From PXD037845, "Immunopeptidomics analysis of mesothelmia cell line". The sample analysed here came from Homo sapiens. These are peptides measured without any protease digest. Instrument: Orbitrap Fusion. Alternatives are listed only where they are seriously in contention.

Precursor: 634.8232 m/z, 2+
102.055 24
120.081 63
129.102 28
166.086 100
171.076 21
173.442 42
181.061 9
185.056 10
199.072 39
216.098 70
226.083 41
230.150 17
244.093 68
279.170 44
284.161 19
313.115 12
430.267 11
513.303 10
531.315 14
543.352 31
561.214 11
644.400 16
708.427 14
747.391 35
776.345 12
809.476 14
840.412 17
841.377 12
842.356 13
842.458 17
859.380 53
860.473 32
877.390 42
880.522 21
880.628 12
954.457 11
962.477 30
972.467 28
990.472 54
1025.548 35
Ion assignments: 102.055: Imm-E, 120.081: Imm-F, 166.086: y1, 216.098: a2, 226.083: b2-H2O, 230.150: int(TK), 244.093: b2, 279.170: y2, 313.115: b3-H2O, 430.267: int(KSTL), 561.214: b5, 708.427: y6, 776.345: b7, 809.476: y7, 859.380: b8-H2O, 877.390: b8, 962.477: a9, 972.467: b9-H2O, 990.472: b9, 1025.548: y9
Top hit: NESETKSTLLF (prob. 0.99)
Modifications: none; Chemical formula: C55H89N13O21; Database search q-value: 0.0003; Source protein: Kinesin-1 heavy chain (KIF5B, P33176); Position in protein: 308-318; Protein's organism: Homo sapiens; Observed mass: 1267.632 Da